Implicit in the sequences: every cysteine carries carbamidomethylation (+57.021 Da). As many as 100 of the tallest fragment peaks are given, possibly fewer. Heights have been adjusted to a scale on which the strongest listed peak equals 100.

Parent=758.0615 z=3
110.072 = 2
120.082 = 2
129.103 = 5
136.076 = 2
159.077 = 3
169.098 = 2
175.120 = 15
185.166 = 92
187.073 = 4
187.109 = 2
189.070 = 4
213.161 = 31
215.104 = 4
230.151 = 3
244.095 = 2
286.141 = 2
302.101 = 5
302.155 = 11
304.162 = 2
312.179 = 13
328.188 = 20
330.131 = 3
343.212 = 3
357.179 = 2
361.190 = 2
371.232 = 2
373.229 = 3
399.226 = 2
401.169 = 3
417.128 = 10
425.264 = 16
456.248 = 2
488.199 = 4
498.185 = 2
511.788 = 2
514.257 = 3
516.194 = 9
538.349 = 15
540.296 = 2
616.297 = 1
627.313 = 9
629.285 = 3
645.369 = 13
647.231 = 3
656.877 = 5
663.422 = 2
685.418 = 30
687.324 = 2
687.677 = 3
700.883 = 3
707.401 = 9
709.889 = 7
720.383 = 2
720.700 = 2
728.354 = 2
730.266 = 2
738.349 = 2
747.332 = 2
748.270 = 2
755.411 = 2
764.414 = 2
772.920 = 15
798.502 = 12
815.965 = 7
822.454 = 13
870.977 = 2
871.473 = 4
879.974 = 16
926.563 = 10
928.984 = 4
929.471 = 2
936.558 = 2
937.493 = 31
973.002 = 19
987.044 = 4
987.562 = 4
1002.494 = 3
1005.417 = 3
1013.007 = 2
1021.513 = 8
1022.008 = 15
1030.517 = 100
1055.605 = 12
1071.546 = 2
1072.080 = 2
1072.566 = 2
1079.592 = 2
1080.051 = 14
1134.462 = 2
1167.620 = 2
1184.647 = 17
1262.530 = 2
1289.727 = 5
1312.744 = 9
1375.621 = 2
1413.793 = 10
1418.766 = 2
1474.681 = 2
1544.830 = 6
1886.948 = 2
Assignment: LVDADDVMTKEEQIFLLHR 0.99
Mods: none
Error: +2.5 ppm
Matched intensity: 75%
Backbone bonds with an ion: 18 of 18
Protein match: Parathyroid hormone/parathyroid hormone-related peptide receptor (PTH1R, Q03431)
Order not shown by the fragments: none
Peaks accounted for:
110.072: H immonium
120.082: F immonium
159.077: int DA-CO
175.120: y1
185.166: a2
187.073: int DA
187.109: int VD-CO
213.161: b2
215.104: int VD
230.151: int TK
286.141: int VDA
302.101: int DAD
312.179: y2
328.188: b3
330.131: int DDV
343.212: y5++
361.190: int MTK
371.232: a4
399.226: b4
401.169: int VDAD
417.128: int DADD
425.264: y3
514.257: b5
538.349: y4
629.285: b6
656.877: y10++
685.418: y5
707.401: y11++
728.354: b7
764.414: y12-NH3++
772.920: y12++
798.502: y6
822.454: y13++
879.974: y14++
926.563: y7
973.002: y16++
1021.513: y17-H2O++
1022.008: y17-NH3++
1030.517: y17++
1055.605: y8
1071.546: y18-NH3++
1080.051: y18++
1167.620: y9-NH3
1184.647: y9
1312.744: y10
1413.793: y11
1474.681: b13
1544.830: y12

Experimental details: The specimen is from Homo sapiens. Fragmentation by HCD.